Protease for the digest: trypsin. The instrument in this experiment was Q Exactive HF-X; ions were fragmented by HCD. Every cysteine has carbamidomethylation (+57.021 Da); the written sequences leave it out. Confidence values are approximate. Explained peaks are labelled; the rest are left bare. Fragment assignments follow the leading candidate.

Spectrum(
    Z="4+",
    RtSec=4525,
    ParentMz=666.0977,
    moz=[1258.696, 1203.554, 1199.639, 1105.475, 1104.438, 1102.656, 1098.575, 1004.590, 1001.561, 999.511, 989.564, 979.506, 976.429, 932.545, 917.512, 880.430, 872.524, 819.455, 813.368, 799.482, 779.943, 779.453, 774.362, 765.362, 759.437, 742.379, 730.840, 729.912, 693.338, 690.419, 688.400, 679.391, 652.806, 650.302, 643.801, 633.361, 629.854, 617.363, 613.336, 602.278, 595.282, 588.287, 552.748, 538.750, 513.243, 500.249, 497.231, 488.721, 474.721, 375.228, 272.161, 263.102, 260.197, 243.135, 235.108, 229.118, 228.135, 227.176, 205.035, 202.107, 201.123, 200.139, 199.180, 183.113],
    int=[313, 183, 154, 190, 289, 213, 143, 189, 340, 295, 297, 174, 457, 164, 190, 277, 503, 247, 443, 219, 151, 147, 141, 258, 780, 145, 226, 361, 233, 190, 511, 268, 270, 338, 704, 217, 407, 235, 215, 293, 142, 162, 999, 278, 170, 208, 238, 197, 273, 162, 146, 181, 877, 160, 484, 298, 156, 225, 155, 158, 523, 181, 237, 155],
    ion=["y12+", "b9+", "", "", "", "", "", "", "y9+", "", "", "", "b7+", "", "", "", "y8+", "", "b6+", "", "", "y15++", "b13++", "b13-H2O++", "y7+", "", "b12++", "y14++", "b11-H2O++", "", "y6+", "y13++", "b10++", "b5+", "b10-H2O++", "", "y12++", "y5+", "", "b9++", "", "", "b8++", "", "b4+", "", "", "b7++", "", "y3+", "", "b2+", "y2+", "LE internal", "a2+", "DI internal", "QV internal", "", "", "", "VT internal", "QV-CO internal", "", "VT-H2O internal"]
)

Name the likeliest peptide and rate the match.
DFLHHYYQVTVGSLELAANKDIK (prob. 0.99)